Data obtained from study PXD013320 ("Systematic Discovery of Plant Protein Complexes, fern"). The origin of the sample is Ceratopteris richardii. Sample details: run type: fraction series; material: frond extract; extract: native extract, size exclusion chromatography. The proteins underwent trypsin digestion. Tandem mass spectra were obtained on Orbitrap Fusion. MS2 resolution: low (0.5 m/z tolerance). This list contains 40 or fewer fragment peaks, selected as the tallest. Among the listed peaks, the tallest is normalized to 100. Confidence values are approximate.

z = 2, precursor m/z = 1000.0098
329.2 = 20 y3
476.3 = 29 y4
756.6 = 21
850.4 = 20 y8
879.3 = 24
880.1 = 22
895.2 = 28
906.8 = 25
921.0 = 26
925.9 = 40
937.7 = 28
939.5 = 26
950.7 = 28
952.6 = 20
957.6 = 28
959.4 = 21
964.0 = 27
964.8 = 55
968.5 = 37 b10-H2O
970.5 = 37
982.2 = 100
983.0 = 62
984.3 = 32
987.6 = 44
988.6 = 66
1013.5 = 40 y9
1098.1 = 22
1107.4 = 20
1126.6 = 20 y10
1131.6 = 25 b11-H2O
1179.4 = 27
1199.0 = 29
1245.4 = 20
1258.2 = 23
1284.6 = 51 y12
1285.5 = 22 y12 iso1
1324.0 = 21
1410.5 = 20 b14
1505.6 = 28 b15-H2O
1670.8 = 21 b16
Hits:
  SQGVETLGTIYSSSLFPGR: high, 90%
Share of listed intensity explained: 27%
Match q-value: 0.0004
Observed mass: 1998.005 Da